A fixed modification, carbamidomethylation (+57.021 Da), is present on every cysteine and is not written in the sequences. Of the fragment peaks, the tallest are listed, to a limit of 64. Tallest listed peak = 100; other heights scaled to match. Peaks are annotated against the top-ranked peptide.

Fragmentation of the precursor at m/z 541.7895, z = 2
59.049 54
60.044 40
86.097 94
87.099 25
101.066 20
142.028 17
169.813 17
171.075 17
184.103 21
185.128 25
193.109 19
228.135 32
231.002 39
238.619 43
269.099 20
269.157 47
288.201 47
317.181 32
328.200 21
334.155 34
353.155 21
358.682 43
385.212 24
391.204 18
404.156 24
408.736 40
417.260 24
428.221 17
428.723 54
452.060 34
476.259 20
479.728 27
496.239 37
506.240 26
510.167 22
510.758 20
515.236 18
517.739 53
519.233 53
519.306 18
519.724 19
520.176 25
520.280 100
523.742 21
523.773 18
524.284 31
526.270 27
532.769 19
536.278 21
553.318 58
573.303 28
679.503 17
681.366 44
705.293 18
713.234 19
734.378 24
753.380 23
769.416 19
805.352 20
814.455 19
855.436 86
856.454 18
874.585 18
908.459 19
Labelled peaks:
- y(2), 288.201
- y(4), 553.318
- y(5), 681.366
- y(7), 855.436
- y(7)²⁺, 428.221
- b(2), 228.135
- b(6)²⁺, 334.155
- b(8), 908.459
- y(8)-NH3²⁺, 476.259
- parent-H2O²⁺, 532.769
- internal SQH, 353.155
- imm(S), 60.044
- imm(L/I), 86.097
Possible identities:
1) (+43.01)-ALSSQHQIR, probability 0.75

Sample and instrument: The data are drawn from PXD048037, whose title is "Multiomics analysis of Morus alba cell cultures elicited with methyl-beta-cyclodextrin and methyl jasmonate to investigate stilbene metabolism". The analysed material came from Morus alba. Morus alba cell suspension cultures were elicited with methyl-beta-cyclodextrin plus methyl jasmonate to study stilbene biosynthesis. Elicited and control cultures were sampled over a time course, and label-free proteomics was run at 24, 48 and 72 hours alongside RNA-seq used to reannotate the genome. Experimental condition: material: suspension culture cells; extract: total protein, phenol extraction, tryptic digest. Enzyme: trypsin. For these measurements the instrument was 6550 iFunnel Q-TOF LC/MS and fragmentation was done by CID.